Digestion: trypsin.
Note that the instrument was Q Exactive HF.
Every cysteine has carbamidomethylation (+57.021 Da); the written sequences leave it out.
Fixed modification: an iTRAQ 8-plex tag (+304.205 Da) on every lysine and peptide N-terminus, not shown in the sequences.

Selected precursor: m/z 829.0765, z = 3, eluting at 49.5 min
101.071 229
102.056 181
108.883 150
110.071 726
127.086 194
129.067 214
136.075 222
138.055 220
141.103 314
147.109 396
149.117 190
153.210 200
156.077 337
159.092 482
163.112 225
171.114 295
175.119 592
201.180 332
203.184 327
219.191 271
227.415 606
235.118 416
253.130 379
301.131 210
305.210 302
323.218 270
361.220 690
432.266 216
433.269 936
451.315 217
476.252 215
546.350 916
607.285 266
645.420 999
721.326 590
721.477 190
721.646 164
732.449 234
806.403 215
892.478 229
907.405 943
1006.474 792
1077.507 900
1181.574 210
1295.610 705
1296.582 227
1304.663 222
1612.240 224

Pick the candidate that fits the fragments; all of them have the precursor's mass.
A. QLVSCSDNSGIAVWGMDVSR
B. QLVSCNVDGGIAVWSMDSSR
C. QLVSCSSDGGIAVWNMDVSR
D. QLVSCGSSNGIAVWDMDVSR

QLVSCSSDGGIAVWNMDVSR, labeled C. b and y ions matched in the spectrum: 10 for A, 6 for B, 15 for C and 9 for D.

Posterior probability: 99%
Annotation: imm. Q = 101.071, imm. W = 159.092, y1 = 175.119, intact tag = 305.210, y3 = 361.220, b1 = 433.269, y4 = 476.252, b2 = 546.350, y5 = 607.285, b3 = 645.420, y6 = 721.326, b4 = 732.449, b5 = 892.478, y7 = 907.405, y8 = 1006.474, y9 = 1077.507, b8 = 1181.574, b10 = 1295.610